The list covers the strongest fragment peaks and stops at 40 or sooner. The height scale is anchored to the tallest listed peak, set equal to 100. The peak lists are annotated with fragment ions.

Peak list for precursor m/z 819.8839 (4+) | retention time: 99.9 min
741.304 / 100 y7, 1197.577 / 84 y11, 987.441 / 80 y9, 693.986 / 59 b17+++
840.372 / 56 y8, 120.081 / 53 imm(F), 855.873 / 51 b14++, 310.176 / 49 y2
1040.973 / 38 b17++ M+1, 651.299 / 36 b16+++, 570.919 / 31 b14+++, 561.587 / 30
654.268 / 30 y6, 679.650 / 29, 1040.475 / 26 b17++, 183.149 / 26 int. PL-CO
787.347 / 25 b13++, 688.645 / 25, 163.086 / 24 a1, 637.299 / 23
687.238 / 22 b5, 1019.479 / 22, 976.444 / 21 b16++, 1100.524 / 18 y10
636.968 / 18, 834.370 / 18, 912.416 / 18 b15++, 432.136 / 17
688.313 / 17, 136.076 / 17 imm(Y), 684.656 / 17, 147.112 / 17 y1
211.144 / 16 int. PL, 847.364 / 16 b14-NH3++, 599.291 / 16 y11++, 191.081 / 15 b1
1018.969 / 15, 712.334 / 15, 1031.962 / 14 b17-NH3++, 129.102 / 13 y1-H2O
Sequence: (carb)-FDEHDGPVRGIC(cam)FHIQQPLFVSGGDDYK
Probability correct: 0.50
Lower-ranked matches: none of these (0.50)

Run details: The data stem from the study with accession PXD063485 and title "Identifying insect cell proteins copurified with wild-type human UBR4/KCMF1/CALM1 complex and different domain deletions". Organism: Trichoplusia ni. Sample conditions: strain: High Five cells; material: purified recombinant human UBR4/KCMF1/CALM1 complex with copurified insect proteins; extract: HisTrap affinity and size-exclusion purification. Protein cleavage by trypsin. Peptides were fragmented with HCD and the spectra were recorded on Orbitrap Exploris 480.